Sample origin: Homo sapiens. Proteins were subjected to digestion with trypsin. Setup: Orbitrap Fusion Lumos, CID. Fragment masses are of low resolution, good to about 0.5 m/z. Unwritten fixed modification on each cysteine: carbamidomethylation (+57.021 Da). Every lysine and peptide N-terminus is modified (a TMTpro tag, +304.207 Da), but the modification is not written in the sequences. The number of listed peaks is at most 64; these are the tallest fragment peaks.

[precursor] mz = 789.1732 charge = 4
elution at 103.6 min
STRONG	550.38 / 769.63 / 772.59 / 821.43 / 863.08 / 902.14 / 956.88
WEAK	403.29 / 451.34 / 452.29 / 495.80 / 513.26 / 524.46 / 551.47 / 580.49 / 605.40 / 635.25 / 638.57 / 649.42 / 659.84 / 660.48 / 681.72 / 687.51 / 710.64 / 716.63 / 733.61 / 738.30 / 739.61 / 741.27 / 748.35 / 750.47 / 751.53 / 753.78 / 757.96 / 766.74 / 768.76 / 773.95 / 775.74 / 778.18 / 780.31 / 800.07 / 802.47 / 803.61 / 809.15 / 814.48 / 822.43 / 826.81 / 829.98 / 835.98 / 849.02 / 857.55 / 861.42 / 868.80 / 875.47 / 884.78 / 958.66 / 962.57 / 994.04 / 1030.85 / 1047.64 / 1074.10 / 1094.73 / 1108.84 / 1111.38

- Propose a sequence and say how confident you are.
  SENLGQGDKPDYFSSVATVVYLR (confidence 0.99)

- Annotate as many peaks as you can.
  y3 +YLR 451.34, y4 +V 550.38, y5 +V 649.42, y6 +T 750.47, y7 +A 821.43, y10 +SSV 1094.73, y14²⁺ 809.15, b4 748.35, b9²⁺ 769.63, b11²⁺ +PD 875.47, b12²⁺ +Y 956.88, b13²⁺ +F 1030.85, y3+i 452.29, y4+i 551.47, y6+i 751.53, y7+i 822.43

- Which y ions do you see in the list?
  y3, y4, y5, y6, y7, y10 and y14.

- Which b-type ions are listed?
  b4, b9, b11, b12 and b13.

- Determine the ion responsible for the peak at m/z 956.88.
  m/z 956.88 is due to b12²⁺, that is, the first 12 residues (SENLGQGDKPDY), charge 2+.

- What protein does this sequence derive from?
  Replication protein A 70 kDa DNA-binding subunit (RPA1, P27694), residues 450 to 472.